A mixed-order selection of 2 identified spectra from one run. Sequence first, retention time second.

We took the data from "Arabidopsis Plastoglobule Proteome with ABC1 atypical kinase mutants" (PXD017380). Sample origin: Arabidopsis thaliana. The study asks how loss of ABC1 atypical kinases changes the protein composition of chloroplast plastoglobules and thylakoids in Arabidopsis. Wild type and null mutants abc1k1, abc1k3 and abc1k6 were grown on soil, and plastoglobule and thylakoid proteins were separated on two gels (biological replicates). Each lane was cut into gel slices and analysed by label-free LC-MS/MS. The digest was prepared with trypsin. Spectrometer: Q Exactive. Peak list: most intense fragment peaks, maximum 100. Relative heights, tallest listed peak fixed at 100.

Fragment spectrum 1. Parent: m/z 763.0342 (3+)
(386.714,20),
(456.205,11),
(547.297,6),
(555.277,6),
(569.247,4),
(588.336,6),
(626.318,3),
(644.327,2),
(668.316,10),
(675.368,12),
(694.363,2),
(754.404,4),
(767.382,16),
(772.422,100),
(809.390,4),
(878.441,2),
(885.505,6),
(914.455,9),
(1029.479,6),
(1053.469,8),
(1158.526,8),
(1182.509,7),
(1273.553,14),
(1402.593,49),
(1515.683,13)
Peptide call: GYPHNVVFDEDEIPSGVDVAK (prob. 0.99)
Peak identities: y6+ 588.34, y7+ 675.37, y8+ 772.42, y8++ 386.71, y9+ 885.51, b5+ 569.25, b6+ 668.32, b7+ 767.38, b8+ 914.46, b9+ 1029.48, b10+ 1158.53, b11+ 1273.55, b12+ 1402.59, b13+ 1515.68, y8-H2O+ 754.40, int PHNVV 547.30, int PSGVDV 555.28, int PHNVVF 694.36
Recorded at 34.1 min

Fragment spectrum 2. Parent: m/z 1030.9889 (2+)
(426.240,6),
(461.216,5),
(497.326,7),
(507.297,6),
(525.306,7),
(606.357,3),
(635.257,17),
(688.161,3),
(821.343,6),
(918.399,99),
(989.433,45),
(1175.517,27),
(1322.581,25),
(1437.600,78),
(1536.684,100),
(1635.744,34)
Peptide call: ATGPVVVDFWAPWC(pam)GPC(cam)K (prob. 0.90)
Peak identities: y4+ 461.22, y5+ 635.26, y6+ 821.34, y7+ 918.40, y8+ 989.43, y9+ 1175.52, y10+ 1322.58, y11+ 1437.60, y12+ 1536.68, y13+ 1635.74, b5+ 426.24, b6+ 525.31, b6-H2O+ 507.30, b7-H2O+ 606.36
Recorded at 42.5 min